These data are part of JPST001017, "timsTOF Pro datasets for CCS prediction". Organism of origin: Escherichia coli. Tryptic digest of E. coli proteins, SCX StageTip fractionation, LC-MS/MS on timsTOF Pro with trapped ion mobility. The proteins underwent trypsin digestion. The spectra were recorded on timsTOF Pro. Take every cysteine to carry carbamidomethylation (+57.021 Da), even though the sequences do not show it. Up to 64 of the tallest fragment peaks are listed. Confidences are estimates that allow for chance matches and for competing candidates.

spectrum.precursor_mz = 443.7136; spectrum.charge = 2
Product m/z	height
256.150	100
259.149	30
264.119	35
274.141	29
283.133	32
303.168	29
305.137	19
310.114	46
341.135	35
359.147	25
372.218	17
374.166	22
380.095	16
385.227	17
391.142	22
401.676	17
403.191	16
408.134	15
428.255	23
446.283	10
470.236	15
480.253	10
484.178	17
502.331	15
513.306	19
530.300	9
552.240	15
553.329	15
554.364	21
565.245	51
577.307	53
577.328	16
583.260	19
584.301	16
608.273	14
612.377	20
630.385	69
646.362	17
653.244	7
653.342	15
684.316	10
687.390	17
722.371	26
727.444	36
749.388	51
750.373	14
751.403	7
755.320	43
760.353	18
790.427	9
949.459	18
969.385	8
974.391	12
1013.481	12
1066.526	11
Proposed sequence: DGHPWFK 70%
Measured neutral mass: 885.413 Da
Annotation: 310.114 b3; 480.253 y3; 577.307 y4